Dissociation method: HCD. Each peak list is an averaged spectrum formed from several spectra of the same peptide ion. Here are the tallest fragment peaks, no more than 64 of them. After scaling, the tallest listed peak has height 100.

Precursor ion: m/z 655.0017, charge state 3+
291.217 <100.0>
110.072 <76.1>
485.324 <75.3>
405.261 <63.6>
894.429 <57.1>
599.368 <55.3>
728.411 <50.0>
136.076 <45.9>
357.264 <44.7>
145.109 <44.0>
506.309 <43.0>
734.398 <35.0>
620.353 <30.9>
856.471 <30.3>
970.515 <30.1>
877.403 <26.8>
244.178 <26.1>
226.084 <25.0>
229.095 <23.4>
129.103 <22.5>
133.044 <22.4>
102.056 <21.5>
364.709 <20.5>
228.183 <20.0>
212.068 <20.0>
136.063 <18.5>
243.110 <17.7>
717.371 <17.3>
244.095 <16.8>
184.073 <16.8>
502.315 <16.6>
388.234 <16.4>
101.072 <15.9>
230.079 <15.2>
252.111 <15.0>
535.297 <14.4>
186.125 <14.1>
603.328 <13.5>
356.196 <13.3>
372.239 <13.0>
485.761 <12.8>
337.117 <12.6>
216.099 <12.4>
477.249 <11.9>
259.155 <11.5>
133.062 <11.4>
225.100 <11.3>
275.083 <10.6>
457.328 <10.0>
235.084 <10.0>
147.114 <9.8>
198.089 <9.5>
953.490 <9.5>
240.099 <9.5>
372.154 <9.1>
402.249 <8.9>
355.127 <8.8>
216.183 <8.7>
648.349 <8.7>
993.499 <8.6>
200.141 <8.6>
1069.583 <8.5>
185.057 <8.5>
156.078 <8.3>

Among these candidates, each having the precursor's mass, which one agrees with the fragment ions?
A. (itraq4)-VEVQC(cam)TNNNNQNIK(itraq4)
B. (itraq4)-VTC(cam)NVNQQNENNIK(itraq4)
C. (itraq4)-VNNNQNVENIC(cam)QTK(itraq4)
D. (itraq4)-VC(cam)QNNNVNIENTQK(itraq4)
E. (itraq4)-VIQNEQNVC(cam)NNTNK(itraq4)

E
Series b and y, matched ions: 2 for A, 2 for B, 2 for C, 2 for D and 15 for E.

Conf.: very high
Interpreted peaks: 291.217: y1 +K(itraq4), 405.261: y2 +N, 506.309: y3 +T, 620.353: y4 +N, 734.398: y5 +N, 894.429: y6 +C(cam), 993.499: y7 +V, 244.178: b1 +(itraq4)-V, 357.264: b2 +I, 485.324: b3 +Q, 599.368: b4 +N, 728.411: b5 +E, 856.471: b6 +Q, 970.515: b7 +N, 1069.583: b8 +V, 388.234: y2-NH3, 603.328: y4-NH3, 717.371: y5-NH3, 877.403: y6-NH3, 953.490: b7-NH3, 216.183: a1, 457.328: a3, 198.089: int(NT-H2O), 216.099: int(NT), 226.084: int(NE-H2O), 229.095: int(NN), 243.110: int(QN), 244.095: int(NE), 275.083: int(C(cam)N), 356.196: int(IQN), 372.154: int(QNE), 101.072: imm(Q), 102.056: imm(E), 133.044: imm(C(cam)), 145.109: whole tag